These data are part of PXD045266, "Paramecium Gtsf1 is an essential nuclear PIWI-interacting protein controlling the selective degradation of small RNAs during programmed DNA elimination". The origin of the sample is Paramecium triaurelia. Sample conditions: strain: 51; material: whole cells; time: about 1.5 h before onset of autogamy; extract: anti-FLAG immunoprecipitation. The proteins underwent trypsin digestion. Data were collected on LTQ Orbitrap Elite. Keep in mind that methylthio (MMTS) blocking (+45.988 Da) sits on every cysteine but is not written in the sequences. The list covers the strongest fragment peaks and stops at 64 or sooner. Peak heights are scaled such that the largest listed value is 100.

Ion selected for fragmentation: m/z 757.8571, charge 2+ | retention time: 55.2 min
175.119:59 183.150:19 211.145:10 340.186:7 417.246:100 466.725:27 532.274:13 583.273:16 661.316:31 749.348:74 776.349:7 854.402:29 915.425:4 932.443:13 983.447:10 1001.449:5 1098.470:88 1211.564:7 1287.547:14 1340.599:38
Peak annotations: 175.119 is y1 | 417.246 is y3 | 532.274 is y4 | 661.316 is y5 | 776.349 is y6 | 932.443 is y7 | 466.725 is y7(2+) | 211.145 is b2 | 340.186 is b3 | 583.273 is b5 | 854.402 is b7 | 983.447 is b8 | 1098.470 is b9 | 1211.564 is b10 | 1340.599 is b11 | 915.425 is y7-17 | 1287.547 is y10-17 | 183.150 is a2 | 749.348 is parent-17(2+)
Candidate: PIEQDRDEDLER
Confidence in the match: near certain, 99%
Modifications: none; Mass error: -0.8 ppm; Precursor neutral mass: 1513.700 Da; Termini: one end was not made by the enzyme